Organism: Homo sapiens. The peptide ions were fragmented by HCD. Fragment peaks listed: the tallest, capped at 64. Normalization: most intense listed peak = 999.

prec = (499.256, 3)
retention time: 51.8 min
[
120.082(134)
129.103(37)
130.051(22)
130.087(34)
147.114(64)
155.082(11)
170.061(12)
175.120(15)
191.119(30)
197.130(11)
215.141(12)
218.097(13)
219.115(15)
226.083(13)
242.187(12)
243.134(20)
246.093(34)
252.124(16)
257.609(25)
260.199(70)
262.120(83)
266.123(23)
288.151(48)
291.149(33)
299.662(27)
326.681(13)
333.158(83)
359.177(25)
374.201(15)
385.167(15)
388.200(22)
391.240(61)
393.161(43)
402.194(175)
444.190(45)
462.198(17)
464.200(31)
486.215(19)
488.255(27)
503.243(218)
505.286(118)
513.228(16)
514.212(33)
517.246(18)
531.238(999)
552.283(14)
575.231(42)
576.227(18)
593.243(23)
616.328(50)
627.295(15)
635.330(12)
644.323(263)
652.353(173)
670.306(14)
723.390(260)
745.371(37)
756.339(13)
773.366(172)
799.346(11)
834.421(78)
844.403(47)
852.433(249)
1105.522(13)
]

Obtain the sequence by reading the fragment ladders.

The 3+ precursor ion, m/z 499.256, has neutral mass 1494.746 Da.

y series from the C-terminal end, starting value H2O + H+ (19.018):
y1 147.114: +128.096 = K
y2 260.199: +113.085 = L/I
y3 391.240: +131.041 = M
y4 505.286: +114.046 = N
y5 652.353: +147.067 = F
y6 723.390: +71.037 = A
y7 852.433: +129.043 = E
Last y -> MH+ (whole peptide): 643.32 = residues not identified by this step

b series (read from the N-terminus; start 1.007, a proton):
b2 288.151: +287.144 = a gap that may be M + R, or T + W (this step gives no order)
b3 402.194: +114.043 = N
b4 531.238: +129.044 = E
b5 644.323: +113.085 = L/I
b6 773.366: +129.043 = E
b7 844.403: +71.037 = A
b9 1105.522: +261.119 = a gap that may be F + N (this step gives no order)
From the last b ion up to MH+ less water: 372.22 = residues not identified by this step

Partial sequence: <gap 287.144>NELEAFNMLK. L stands for leucine or isoleucine, which have the same mass.

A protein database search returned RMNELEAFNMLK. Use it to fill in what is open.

Gap 287.144 -> RM (287.142)
Whole peptide: calculated 1494.732 Da, measured 1494.746.

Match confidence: 99%
Fragment ions: 147.11 y1, 260.20 y2, 391.24 y3, 505.29 y4, 652.35 y5, 326.68 y5 2+, 723.39 y6, 852.43 y7, 288.15 b2, 402.19 b3, 531.24 b4, 266.12 b4 2+, 644.32 b5, 773.37 b6, 844.40 b7, 1105.52 b9, 129.10 y1-H2O, 130.09 y1-NH3, 242.19 y2-H2O, 488.26 y4-NH3, 635.33 y5-NH3, 834.42 y7-H2O, 385.17 b3-NH3, 513.23 b4-H2O, 514.21 b4-NH3, 257.61 b4-NH3 2+, 627.30 b5-NH3, 756.34 b6-NH3, 374.20 a3, 503.24 a4, 616.33 a5, 745.37 a6, 191.12 AF-CO internal, 215.14 EL-CO internal, 218.10 MN-CO internal, 219.12 AF internal, 243.13 EL internal, 246.09 MN internal, 262.12 FN internal, 333.16 AFN internal, 359.18 NML internal, 393.16 FNM internal, 462.20 EAFN internal, 464.20 AFNM internal, 120.08 immonium F